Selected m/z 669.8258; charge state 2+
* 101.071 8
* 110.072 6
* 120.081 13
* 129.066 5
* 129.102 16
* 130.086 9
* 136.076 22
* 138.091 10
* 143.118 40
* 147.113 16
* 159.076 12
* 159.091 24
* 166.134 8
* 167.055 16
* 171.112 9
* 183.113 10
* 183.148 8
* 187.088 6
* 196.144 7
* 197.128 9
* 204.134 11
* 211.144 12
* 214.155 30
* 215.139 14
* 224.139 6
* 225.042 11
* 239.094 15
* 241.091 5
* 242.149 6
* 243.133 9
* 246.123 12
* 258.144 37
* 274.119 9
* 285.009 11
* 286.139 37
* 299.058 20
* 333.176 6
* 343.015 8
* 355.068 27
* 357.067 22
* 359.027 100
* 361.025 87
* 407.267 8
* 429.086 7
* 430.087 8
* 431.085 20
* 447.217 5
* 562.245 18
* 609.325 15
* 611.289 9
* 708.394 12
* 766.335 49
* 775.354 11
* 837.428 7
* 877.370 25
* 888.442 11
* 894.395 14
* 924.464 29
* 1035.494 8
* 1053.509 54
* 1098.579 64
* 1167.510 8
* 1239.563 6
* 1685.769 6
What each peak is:
120.081,imm(F)
129.102,y1-H2O
130.086,y1-NH3
147.113,y1
258.144,a2
286.139,b2
407.267,y3
609.325,y5
611.289,y10-H2O(2+)
708.394,y6
837.428,y7
924.464,y8
1035.494,y9-H2O
1053.509,y9
1239.563,y10
Possible sequences:
#1 VE[+57.0215]ESEVSDFLK, fairly high, 85%
PTMs: carbamidomethylation on E2
Monoisotopic mass: 1337.6351 Da
Bond coverage: 8 of 10
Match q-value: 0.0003
Residues whose order the peaks leave open: S7-D8, F9-L10

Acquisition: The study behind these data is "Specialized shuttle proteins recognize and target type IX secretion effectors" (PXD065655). The specimen is from Flavobacterium johnsoniae. The sample: strain: CJ1827 (streptomycin-resistant derivative of ATCC 17061); material: cell lysate; medium: Casitone Yeast Extract (CYE); extract: anti-GFP co-immunoprecipitation after DSSO cross-linking. The digest was prepared with trypsin. Note that the instrument was Q Exactive Plus. The software merged each recognised isotope cluster into one peak at charge 1.